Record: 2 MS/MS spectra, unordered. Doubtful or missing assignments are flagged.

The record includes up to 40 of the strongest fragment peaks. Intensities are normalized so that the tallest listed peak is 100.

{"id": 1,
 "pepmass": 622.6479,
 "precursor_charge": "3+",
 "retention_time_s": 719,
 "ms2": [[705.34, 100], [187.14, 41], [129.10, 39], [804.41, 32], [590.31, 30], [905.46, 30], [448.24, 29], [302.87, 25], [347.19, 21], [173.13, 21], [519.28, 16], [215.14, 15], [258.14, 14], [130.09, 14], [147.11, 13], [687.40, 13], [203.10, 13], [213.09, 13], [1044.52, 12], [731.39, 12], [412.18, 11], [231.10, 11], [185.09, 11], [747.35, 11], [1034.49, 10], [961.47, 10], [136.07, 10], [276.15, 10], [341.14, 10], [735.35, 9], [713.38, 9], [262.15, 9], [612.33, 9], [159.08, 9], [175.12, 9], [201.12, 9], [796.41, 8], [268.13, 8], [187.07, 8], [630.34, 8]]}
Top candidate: TLKGETTTETVDAATAEK, favoured, 75% or anything else, outside chance, 25%
Explained peaks:
147.11,y1
276.15,y2
347.19,y3
448.24,y4
519.28,y5
590.31,y6
705.34,y7
804.41,y8
905.46,y9
1034.49,y10
215.14,b2
630.34,b6
731.39,b7
961.47,b9
129.10,y1-H2O
130.09,y1-NH3
258.14,y2-H2O
612.33,b6-H2O
713.38,b7-H2O
1044.52,b10-H2O
187.14,a2
159.08,internal GE-CO
173.13,internal TV-CO
185.09,internal TT-H2O
187.07,internal GE
201.12,internal TV
203.10,internal TT
213.09,internal ET-H2O
231.10,internal ET

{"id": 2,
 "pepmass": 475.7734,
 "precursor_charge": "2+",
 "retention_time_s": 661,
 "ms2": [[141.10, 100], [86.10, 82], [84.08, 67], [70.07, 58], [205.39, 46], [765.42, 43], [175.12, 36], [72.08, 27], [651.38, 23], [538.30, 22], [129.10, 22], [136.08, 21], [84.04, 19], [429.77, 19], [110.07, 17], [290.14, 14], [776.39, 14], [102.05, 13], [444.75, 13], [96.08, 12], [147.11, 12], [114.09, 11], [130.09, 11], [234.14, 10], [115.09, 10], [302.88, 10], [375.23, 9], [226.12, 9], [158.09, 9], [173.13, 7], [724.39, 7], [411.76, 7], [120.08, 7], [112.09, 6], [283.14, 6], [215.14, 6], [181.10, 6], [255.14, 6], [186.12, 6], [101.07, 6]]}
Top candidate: K(cam)NIYSIR, favoured, 70% or (cam)-KNIYSIR, outside chance, 20%
Species: Staphylococcus aureus
Explained peaks for the first candidate:
175.12,y1
375.23,y3
538.30,y4
651.38,y5
765.42,y6
158.09,y1-NH3
283.14,b2-NH3
86.10,imm(L/I)
112.09,imm(R-NH3)
136.08,imm(Y)

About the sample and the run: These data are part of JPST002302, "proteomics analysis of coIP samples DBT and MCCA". Species: Mus musculus. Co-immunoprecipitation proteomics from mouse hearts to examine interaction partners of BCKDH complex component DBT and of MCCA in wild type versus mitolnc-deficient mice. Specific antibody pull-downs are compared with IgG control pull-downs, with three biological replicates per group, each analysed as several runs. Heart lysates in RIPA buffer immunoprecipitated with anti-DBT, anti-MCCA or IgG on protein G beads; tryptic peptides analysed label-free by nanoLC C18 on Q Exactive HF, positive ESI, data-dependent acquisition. Recorded for this sample: treatment: anti-DBT antibody pull-down. Enzyme: trypsin. Fragmentation was done with HCD.